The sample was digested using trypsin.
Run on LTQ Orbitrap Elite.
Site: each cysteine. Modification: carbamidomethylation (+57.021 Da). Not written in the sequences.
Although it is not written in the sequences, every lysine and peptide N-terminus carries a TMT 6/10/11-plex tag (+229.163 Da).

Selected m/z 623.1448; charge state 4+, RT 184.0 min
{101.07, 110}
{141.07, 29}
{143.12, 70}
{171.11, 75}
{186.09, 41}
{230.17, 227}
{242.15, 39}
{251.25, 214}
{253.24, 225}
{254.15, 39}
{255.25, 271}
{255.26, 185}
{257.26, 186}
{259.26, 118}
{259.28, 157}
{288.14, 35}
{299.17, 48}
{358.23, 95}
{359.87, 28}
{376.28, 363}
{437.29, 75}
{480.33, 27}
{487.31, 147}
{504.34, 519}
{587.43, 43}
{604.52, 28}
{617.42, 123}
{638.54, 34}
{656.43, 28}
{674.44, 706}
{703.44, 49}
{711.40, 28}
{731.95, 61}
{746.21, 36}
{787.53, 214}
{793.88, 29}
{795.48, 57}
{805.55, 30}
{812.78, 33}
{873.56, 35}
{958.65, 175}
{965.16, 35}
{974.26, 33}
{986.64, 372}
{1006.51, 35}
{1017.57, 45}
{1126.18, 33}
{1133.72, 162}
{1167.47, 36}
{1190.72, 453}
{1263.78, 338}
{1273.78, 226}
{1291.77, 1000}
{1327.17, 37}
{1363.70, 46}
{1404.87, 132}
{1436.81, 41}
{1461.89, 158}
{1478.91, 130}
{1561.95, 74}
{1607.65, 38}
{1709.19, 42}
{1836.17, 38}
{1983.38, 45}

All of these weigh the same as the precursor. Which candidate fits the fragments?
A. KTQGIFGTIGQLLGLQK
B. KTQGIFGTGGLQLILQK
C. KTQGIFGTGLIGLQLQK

A, that is, KTQGIFGTIGQLLGLQK.

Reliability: confident, 99%
Peak annotations:
376.28: y1+
504.34: y2+
617.42: y3+
674.44: y4+
787.53: y5+
587.43: b1+
873.56: b4+
437.29: b4++
986.64: b5+
1133.72: b6+
1190.72: b7+
1291.77: b8+
1404.87: b9+
1461.89: b10+
795.48: b11++
487.31: y2-NH3+
656.43: y4-H2O+
1273.78: b8-H2O+
958.65: a5+
1263.78: a8+
143.12: internal GI-CO
171.11: internal GI
186.09: internal QG
242.15: internal QL
299.17: internal QGI
101.07: Imm-Q
230.17: intact tag